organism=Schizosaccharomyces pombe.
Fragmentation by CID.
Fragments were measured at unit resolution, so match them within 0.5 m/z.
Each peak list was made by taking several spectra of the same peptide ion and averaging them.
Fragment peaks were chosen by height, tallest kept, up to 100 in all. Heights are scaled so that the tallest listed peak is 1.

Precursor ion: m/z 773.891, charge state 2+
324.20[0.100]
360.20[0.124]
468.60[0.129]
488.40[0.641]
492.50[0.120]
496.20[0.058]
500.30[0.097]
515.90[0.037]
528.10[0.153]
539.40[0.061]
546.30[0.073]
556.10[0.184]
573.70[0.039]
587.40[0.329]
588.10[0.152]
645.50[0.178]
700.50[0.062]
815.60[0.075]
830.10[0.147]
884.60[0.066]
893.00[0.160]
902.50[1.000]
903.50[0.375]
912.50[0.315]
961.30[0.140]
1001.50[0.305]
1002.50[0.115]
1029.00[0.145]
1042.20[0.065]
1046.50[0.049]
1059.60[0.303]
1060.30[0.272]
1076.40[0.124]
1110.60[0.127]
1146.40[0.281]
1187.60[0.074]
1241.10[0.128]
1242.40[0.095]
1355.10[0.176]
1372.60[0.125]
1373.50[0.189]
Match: EDDWVSDIVSLLR (high, 99%)
Chemical formula: C68H107N17O24
Theoretical neutral mass: 1545.7675 Da
Cleavages seen: 9 of 12
Source protein: NADH kinase pos5, mitochondrial (pos5, Q9UT98)
Protein's organism: Schizosaccharomyces pombe
Residues whose order the peaks leave open: E1-D3
Peak identities:
360.20 → b3
488.40 → y4
492.50 → y9-18^2
528.10 → b4-18
546.30 → b4
587.40 → y5
645.50 → b5
700.50 → y6
815.60 → y7
884.60 → y8-18
902.50 → y8
903.50 → y8 13C
1001.50 → y9
1002.50 → y9 13C
1059.60 → b9
1146.40 → b10
1187.60 → y10
1372.60 → b12